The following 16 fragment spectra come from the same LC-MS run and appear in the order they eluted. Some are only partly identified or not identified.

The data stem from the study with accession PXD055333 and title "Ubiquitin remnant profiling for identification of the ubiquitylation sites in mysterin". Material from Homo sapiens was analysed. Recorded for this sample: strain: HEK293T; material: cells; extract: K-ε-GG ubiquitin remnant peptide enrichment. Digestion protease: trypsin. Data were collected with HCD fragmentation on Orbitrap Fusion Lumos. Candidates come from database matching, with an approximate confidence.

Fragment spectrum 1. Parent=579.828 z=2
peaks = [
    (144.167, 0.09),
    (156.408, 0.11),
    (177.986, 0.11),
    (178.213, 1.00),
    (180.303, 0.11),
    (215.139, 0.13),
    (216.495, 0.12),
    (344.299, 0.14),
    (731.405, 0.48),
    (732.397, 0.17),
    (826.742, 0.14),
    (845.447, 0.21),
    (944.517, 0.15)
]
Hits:
* LTVNPGTK[GG]SK [80%]
* LTVNPGTKSK[GG] [5%]
The doubt is over which residue is modified.
Protein's organism: Homo sapiens
Assignments, assuming the first: [(215.139, "b2"), (731.405, "y6"), (845.447, "y7"), (944.517, "y8")]

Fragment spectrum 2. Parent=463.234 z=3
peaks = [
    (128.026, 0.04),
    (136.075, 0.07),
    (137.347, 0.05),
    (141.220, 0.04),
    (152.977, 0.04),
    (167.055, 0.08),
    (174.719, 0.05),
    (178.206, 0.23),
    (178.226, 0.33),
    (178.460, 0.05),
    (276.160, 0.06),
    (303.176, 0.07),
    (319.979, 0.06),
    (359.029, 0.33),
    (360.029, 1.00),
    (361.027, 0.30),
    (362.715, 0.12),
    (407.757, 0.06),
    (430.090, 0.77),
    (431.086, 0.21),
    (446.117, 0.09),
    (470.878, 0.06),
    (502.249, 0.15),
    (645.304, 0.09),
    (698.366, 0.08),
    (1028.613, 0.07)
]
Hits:
* K[GG]LC[Carbamidomethyl]ELQPEEK [90%]
Formula: C58H98N16O21S
Matched intensity: 7%
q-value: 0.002
Protein's organism: Homo sapiens
Residues the ladder does not order: K1-E4, L5-Q6, P7-E8, E9-K10
Assignments: [(276.160, "y2"), (502.249, "y4"), (645.304, "b4")]

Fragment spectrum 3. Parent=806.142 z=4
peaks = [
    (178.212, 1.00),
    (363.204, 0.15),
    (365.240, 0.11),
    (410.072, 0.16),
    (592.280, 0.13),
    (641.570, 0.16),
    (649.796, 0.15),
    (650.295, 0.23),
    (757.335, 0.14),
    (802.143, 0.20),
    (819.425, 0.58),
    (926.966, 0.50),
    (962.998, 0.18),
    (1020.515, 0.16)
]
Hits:
* RKPEDVLDDDDAGSAPLKSSGQHQNDK[GG]GK [40%]
* RKPEDVLDDDDAGSAPLKSSGQHQNDKGK[GG] [25%]
* RKPEDVLDDDDAGSAPLK[GG]SSGQHQNDKGK [25%]
The doubt is over which residue is modified.
Protein's organism: Homo sapiens
Assignments, assuming the first: [(363.204, "b6++"), (592.280, "b10++"), (649.796, "b11++"), (650.295, "y11++"), (757.335, "b14++"), (819.425, "y14++"), (926.966, "y17++")]

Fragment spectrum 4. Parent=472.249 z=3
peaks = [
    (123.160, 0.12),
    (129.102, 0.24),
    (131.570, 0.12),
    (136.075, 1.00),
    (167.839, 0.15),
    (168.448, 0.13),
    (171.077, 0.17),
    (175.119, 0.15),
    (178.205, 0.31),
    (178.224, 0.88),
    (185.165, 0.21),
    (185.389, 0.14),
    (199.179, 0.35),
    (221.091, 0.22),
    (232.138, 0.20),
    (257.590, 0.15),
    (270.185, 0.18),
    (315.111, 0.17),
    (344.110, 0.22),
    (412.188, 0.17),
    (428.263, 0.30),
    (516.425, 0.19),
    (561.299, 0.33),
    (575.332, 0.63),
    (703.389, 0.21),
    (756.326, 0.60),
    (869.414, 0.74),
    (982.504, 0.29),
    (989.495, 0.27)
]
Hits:
* YGVIILDEAHER [90%]
Formula: C63H99N17O20
Matched intensity: 34%
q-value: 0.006
Protein's organism: Homo sapiens
Residues the ladder does not order: Y1-G2, V3-I4, D7-E11
Assignments: [(136.075, "Imm-Y"), (175.119, "y1"), (221.091, "b2"), (756.326, "y6"), (869.414, "y7"), (982.504, "y8")]

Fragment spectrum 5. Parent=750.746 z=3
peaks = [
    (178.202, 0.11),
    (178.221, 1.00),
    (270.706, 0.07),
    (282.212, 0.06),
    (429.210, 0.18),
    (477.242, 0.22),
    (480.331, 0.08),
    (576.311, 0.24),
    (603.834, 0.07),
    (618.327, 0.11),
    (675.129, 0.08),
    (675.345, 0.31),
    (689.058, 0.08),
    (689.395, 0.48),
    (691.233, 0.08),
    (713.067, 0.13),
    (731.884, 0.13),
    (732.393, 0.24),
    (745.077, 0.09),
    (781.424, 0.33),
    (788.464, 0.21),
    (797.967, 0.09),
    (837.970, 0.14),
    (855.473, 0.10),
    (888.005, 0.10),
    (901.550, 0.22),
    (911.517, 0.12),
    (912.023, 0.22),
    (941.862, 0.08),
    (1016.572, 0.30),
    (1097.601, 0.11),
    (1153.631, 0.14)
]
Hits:
* DAK[GG]LDKAQIHDLVLVGGSTR [90%]
Formula: C96H164N30O32
Matched intensity: 58%
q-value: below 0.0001
Protein's organism: Homo sapiens
Residues the ladder does not order: D1-K3, L4-I9, G16-R20
Assignments: [(429.210, "b3"), (477.242, "y5"), (576.311, "y6"), (675.345, "b11++"), (689.395, "y7"), (731.884, "b12++"), (745.077, "precursor-NH3+++"), (781.424, "b13++"), (788.464, "y8"), (837.970, "b14++"), (901.550, "y9"), (911.517, "y17++"), (912.023, "y17++ isotope"), (1016.572, "y10"), (1097.601, "b9"), (1153.631, "y11")]

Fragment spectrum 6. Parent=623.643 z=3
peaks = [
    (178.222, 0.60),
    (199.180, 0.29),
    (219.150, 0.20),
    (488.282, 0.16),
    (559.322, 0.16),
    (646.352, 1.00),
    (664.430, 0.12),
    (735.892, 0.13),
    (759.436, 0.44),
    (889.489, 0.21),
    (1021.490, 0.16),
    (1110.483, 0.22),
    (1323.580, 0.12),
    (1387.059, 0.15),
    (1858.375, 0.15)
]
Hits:
* VFDK[GG]DGNGYISAAELR [90%]
Formula: C81H125N23O28
Matched intensity: 53%
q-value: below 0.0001
Protein's organism: Homo sapiens
Residues the ladder does not order: V1-Y9, A13-R16
Assignments: [(219.150, "a2"), (488.282, "y4"), (559.322, "y5"), (646.352, "y6"), (759.436, "y7"), (1110.483, "b9")]

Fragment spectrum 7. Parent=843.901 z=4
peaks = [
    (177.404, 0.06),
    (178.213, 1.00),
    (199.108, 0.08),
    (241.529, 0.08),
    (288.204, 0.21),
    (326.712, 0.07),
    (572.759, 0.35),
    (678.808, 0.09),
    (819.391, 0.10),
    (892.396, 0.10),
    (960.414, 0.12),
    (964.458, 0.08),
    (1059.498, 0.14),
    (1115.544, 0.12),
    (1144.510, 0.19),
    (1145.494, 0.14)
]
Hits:
* TPSSDVLVFDYTK[GG]HPSKPDPSGEC[Carbamidomethyl]NPDLR [30%]
* TPSSDVLVFDYTKHPSK[GG]PDPSGEC[Carbamidomethyl]NPDLR [30%]
The doubt is over which residue is modified.
Assignments, assuming the first: [(199.108, "b2"), (288.204, "y2"), (572.759, "y10++"), (1144.510, "y10")]

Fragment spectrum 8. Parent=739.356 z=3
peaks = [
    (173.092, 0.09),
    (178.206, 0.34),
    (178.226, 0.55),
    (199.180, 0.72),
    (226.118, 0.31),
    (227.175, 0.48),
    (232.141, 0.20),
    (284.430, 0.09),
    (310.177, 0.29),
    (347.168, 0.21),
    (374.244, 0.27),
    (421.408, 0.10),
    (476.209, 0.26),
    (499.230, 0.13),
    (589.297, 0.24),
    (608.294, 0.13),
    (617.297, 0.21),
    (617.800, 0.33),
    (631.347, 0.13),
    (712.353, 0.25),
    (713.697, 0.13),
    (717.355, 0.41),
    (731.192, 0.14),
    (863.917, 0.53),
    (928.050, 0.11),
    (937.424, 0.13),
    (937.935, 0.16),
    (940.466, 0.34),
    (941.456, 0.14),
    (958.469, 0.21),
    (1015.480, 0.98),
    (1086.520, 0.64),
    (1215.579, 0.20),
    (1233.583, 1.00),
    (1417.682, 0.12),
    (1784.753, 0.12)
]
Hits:
* ATAVM[Oxidation]PDGQFK[GG]DISLSDYK [90%]
Formula: C96H150N24O34S
Matched intensity: 19%
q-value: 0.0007
Protein's organism: Homo sapiens
Residues the ladder does not order: A1-T2, A3-V4, P6-K11, D12-I13, S14-D17, Y18-K19
Assignments: [(173.092, "b2"), (226.118, "b3-H2O"), (310.177, "y2"), (608.294, "y5-NH3"), (712.353, "y6"), (863.917, "y14++"), (937.424, "y15++"), (940.466, "y8")]

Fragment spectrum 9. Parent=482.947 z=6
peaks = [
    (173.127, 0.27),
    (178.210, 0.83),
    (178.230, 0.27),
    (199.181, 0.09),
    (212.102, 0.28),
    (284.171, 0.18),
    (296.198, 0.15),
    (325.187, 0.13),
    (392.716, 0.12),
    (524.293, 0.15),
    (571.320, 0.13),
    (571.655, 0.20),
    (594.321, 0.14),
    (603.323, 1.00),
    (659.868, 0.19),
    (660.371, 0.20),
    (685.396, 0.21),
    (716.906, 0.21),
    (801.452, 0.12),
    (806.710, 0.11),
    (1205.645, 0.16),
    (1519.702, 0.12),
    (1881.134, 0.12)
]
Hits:
* VTIAQGGVLPNIQAVLLPK[GG]KTESHHK [30%]
* VTIAQGGVLPNIQAVLLPKK[GG]TESHHK [25%]
The doubt is over which residue is modified.
Assignments, assuming the first: [(173.127, "a2"), (212.102, "PN internal"), (284.171, "y2"), (296.198, "b3-H2O"), (325.187, "LPN internal"), (594.321, "y9-H2O++"), (603.323, "y9++"), (659.868, "y10++"), (660.371, "y10++ isotope"), (685.396, "y17+++"), (801.452, "y13++"), (1205.645, "y9")]

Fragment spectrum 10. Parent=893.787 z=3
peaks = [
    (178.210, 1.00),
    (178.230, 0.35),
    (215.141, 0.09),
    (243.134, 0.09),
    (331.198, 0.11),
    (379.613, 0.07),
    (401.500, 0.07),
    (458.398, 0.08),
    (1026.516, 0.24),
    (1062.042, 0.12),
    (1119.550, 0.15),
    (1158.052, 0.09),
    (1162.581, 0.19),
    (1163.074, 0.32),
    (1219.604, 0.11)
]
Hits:
* ELISNASDALDK[GG]IRYESLTDPSK [60%]
Assignments: [(215.141, "a2"), (243.134, "b2"), (331.198, "y3"), (1026.516, "y17++"), (1062.042, "y18++"), (1162.581, "y20++"), (1163.074, "y20++ isotope")]

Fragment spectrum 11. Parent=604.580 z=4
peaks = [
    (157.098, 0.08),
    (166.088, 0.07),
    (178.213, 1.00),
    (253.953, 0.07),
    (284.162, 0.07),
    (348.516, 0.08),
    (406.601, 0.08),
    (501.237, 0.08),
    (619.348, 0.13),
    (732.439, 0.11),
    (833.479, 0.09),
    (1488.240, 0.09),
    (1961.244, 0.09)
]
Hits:
* SPVYLTVLK[GG]HGDGTTLDIMLK [60%]
Assignments: [(157.098, "a2"), (284.162, "b3"), (619.348, "y5"), (732.439, "y6"), (833.479, "y7")]

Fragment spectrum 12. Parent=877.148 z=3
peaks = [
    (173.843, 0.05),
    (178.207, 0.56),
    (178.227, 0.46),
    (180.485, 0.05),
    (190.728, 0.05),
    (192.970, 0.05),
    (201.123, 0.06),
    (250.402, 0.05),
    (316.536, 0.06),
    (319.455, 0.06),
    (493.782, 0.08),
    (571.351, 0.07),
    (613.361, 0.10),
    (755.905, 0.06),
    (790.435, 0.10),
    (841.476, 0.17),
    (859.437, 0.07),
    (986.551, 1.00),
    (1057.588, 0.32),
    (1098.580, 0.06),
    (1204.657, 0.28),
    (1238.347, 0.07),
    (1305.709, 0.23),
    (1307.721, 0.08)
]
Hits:
* VETGVLK[GG]PGMVVTFAPVNVTTEVK [90%]
Formula: C118H197N29O36S
Matched intensity: 56%
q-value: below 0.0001
Residues the ladder does not order: V1-K7, P8-V12, P16-V17, N18-K24
Assignments: [(201.123, "a2"), (493.782, "y9++"), (790.435, "y7"), (841.476, "b7"), (986.551, "y9"), (1057.588, "y10"), (1204.657, "y11"), (1305.709, "y12"), (1307.721, "b12-NH3")]

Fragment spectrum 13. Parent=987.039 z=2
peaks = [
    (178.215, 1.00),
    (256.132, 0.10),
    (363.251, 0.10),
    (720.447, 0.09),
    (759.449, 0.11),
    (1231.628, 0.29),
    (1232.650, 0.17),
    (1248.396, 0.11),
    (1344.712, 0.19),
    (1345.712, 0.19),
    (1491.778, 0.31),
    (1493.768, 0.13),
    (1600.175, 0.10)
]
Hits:
* APSIIFIDELDAIGTK[GG]R [90%]
Formula: C88H145N23O28
Matched intensity: 41%
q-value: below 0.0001
Protein's organism: Homo sapiens
Residues the ladder does not order: A1-S3, D8-D11, A12-R17
Assignments: [(256.132, "b3"), (759.449, "y6"), (1231.628, "y10"), (1344.712, "y11"), (1345.712, "y11 isotope"), (1491.778, "y12")]

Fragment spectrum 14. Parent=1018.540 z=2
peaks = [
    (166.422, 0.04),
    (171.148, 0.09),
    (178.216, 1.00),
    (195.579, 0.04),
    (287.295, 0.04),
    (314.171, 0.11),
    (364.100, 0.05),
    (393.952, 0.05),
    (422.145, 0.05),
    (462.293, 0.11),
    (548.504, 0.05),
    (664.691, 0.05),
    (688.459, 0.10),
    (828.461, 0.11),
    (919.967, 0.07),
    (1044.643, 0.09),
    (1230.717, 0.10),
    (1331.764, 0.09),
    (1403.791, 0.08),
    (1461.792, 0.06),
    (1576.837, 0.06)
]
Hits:
* VVDFDETWNK[GG]LLTTIK [90%]
Formula: C93H146N22O29
Matched intensity: 29%
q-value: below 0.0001
Protein's organism: Homo sapiens
Residues the ladder does not order: V1-D3, F4-E6, N9-K10, T13-K16
Assignments: [(171.148, "a2"), (314.171, "b3"), (462.293, "y4"), (688.459, "y6"), (1044.643, "y8"), (1230.717, "y9"), (1331.764, "y10")]

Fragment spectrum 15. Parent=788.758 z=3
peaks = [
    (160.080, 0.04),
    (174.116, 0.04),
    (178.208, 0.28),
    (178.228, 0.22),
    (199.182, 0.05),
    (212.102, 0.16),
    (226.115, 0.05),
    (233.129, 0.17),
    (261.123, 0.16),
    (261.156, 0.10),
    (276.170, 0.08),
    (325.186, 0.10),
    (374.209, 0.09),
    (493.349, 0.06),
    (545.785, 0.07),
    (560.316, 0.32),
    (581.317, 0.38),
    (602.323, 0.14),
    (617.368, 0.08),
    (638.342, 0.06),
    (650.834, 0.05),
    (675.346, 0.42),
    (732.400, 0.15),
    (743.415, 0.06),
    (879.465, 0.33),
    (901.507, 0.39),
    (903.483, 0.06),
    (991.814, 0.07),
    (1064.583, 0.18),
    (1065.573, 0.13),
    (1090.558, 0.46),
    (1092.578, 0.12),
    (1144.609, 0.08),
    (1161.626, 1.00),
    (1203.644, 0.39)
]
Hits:
* FKLDLDFPNLPYLLDGK[GG]NK [99%]
Formula: C111H170N26O31
Matched intensity: 81%
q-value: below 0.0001
Protein's organism: Homo sapiens
Residues the ladder does not order: F1-K2, L3-L5, P8-N9, G16-K17, N18-K19
Assignments: [(212.102, "PN internal"), (233.129, "PY-CO internal"), (261.123, "PY internal"), (261.156, "y2"), (276.170, "b2"), (325.186, "PNL internal"), (374.209, "LPY internal"), (545.785, "b9++"), (560.316, "y4"), (581.317, "y9++"), (602.323, "b10++"), (617.368, "b5"), (675.346, "y5"), (732.400, "b6"), (743.415, "y12++"), (879.465, "b7"), (901.507, "y7"), (1064.583, "y8"), (1090.558, "b9"), (1144.609, "y9-NH3"), (1161.626, "y9"), (1203.644, "b10")]

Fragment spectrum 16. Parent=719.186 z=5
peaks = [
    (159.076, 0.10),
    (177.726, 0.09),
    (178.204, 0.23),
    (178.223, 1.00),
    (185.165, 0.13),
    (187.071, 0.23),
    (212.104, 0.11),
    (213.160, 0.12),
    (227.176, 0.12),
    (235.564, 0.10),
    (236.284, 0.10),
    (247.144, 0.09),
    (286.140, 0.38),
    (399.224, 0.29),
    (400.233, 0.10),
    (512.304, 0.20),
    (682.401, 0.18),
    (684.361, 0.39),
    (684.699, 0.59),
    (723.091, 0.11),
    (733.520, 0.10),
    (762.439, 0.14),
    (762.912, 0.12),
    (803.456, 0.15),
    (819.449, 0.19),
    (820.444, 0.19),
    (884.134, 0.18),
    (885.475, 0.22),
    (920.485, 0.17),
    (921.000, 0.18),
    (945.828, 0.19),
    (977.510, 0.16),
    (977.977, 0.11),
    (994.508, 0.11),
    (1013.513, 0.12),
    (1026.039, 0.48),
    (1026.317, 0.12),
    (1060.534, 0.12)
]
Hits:
* DAVLLVFANK[GG]QDLPNAMNAAEITDKLGLHSLR [90%]
Formula: C157H259N45O49S
Matched intensity: 56%
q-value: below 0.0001
Residues the ladder does not order: D1-A2, F7-L13, A16-M17, A19-L26, G27-R32
Assignments: [(159.076, "a2"), (185.165, "VL-CO internal"), (187.071, "b2"), (212.104, "PN internal"), (213.160, "VL internal"), (227.176, "LL internal"), (247.144, "VF internal"), (286.140, "b3"), (399.224, "b4"), (512.304, "b5"), (682.401, "y6"), (684.361, "y19+++"), (684.699, "y19+++ isotope"), (762.439, "y14++"), (762.912, "b13-NH3++"), (819.449, "y15++"), (920.485, "y17++"), (977.510, "y18++"), (994.508, "y26+++"), (1026.039, "y19++")]